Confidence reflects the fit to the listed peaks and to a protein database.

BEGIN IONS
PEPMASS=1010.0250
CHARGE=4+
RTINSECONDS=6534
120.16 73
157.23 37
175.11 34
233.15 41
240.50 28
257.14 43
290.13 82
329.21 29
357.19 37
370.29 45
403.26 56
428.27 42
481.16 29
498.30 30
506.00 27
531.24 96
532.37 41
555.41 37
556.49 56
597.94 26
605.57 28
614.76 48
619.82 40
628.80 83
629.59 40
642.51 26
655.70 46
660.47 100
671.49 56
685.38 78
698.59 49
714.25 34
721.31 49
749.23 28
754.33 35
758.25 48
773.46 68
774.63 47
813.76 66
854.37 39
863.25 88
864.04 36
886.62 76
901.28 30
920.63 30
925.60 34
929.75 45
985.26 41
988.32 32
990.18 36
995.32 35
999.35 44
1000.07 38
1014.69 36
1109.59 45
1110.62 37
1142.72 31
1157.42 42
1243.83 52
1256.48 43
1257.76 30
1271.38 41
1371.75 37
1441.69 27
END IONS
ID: MSQAVAHGDLVFLAGQVAADVVGTGVTAQTQQILEQIDR (0.99)
Modified residues: none | Formula: C174H286N50O58S | Calculated monoisotopic mass: 4036.0688 Da | Intensity explained: 54% | Species: Methylorubrum extorquens | Residues the ladder does not order: M1-L10, A14-G15, A18-V22, T24-A28
Explained peaks:
175.11  y1 +R
290.13  y2 +D
403.26  y3 +I
531.24  y4 +Q
660.47  y5 +E
773.46  y6 +L
886.62  y7 +I
1014.69  y8 +Q
1142.72  y9 +Q
1243.83  y10 +T
1371.75  y11 +Q
901.28  y16^2+
929.75  y17^2+ +G
1157.42  y22^2+
506.00  b10^2+
1109.59  b11 +V
555.41  b11^2+
1256.48  b12 +F
628.80  b12^2+
685.38  b13^2+ +L
749.23  b15^2+ +AG
813.76  b16^2+ +Q
863.25  b17^2+ +V
157.23  y1-H2O
642.51  y5-H2O
920.63  y17-H2O^2+
329.21  b3-H2O
120.16  F immonium
532.37  y4 iso1
1110.62  b11 iso1

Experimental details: Sample source (organism): Methylorubrum extorquens PA1. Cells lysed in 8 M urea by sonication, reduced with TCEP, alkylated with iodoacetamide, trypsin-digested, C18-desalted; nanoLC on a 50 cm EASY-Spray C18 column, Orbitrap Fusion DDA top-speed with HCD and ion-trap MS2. Experimental condition: strain: PA1; material: bacterial cells. Proteolysis: trypsin. Data were collected with HCD fragmentation on Orbitrap Fusion. Fragments were measured at unit resolution, so match them within 0.5 m/z.